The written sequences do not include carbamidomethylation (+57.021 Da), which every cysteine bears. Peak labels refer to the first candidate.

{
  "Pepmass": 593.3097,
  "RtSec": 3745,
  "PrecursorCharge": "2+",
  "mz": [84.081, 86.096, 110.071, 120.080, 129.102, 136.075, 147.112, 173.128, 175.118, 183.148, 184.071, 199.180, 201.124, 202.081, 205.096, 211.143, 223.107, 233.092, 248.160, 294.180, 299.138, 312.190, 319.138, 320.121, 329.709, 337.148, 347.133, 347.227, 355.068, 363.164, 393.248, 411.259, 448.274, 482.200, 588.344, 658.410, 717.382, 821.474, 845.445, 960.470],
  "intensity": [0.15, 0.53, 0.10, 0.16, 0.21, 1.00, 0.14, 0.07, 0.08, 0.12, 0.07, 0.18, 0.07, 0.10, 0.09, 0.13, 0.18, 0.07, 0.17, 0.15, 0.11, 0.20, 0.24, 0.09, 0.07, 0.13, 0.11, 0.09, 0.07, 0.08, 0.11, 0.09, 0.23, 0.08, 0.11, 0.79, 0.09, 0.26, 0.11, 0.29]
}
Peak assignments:
ion	m/z
y1	147.112
y2	248.160
y3	347.227
y4	448.274
y6	658.410
y6²⁺	329.709
y7	821.474
b3	202.081
y1-H2O	129.102
b3-H2O	184.071
b4-H2O	347.133
internal-TV-CO	173.128
internal-PI-CO	183.148
internal-TV	201.124
internal-PI	211.143
internal-PIT-H2O	294.180
internal-PIT	312.190
internal-PITV	411.259
immonium K-NH3	84.081
immonium L/I	86.096
immonium Y	136.075
What it could be: {"GGSYYPITVTK": "99%"}
Formula: C55H84N12O17 | Calculated monoisotopic mass: 1184.6077 Da | Precursor mass error: -2.4 ppm | Explained intensity: 67% | Bonds covered: 7 of 10 | Protein match: methylcrotonoyl-CoA carboxylase (MEDL_20769, A0A8S3RI43) | Location: 144-154 | Protein's organism: Mytilus edulis | Neutral mass: 1184.605 Da | Order not shown by the fragments: G1-S3, P6-I7

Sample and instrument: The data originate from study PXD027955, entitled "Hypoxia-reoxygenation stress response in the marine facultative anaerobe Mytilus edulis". Sample organism: Mytilus edulis. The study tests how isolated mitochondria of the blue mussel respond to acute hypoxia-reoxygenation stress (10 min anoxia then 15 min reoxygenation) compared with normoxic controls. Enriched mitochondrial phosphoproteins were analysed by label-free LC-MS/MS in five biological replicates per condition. The sample: material: digestive gland mitochondria; extract: phosphoprotein enrichment; treatment: normoxic control. The protein sample was treated with trypsin for digestion. These spectra were measured on Q Exactive.